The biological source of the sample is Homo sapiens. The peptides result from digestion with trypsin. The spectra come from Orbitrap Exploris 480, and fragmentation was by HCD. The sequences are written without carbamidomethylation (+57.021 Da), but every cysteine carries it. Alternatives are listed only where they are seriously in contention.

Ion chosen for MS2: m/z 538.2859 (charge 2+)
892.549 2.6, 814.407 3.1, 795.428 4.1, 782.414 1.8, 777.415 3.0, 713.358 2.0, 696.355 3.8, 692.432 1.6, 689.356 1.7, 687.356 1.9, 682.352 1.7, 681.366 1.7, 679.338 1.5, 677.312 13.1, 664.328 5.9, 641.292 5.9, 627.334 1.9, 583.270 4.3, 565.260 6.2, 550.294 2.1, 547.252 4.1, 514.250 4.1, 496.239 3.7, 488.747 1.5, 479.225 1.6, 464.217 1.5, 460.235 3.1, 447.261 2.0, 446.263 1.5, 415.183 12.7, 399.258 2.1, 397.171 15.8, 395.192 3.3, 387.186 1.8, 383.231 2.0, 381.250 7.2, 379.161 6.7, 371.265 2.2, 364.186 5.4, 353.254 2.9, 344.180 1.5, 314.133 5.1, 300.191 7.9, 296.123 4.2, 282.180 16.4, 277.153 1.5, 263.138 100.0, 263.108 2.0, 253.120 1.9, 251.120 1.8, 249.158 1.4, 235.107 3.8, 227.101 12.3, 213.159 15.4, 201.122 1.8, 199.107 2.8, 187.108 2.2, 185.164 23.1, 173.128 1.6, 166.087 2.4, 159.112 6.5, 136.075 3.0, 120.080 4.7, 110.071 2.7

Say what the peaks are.
mz,ion
166.087,y1
263.138,y2
364.186,y3
677.312,y6
213.159,b2
300.191,b3
399.258,b4
282.180,b3-H2O
381.250,b4-H2O
795.428,b8-H2O
185.164,a2
371.265,a4
159.112,internal SV-CO
173.128,internal LS-CO
187.108,internal SV
199.107,internal TP
201.122,internal LS
227.101,internal PE
296.123,internal PES-H2O
314.133,internal PES
415.183,internal PEST
120.080,immonium F

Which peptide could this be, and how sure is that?
VLSVPESTPF
Reliability: 99%
Not ruled out: none

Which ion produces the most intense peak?
The ion observed at m/z 263.138 is y2. It represents the last 2 residues (PF), charge 1+.